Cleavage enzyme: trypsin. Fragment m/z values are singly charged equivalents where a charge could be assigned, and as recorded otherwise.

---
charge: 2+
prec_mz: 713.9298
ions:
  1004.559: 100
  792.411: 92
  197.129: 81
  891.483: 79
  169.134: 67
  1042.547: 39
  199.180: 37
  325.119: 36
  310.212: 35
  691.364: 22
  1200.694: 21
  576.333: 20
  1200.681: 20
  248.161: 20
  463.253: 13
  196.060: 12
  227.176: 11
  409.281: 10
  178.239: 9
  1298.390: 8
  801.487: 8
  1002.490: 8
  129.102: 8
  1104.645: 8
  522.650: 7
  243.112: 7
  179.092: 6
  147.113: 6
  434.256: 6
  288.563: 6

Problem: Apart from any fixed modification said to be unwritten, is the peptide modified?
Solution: Yes. Modification list: deamidation on N8.

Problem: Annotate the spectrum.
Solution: 147.113 -> y1; 463.253 -> y4; 576.333 -> y5; 691.364 -> y6; 792.411 -> y7; 891.483 -> y8; 1004.559 -> y9; 1200.681 -> y11; 227.176 -> b2; 129.102 -> y1-H2O; 199.180 -> a2; 169.134 -> internal-PV-CO; 197.129 -> internal-PV; 310.212 -> internal-LPV; 409.281 -> internal-PVIV

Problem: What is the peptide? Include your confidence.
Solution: LLPVIVTN(+0.98)LTTNK
Probability: 0.98
Close rivals: none in contention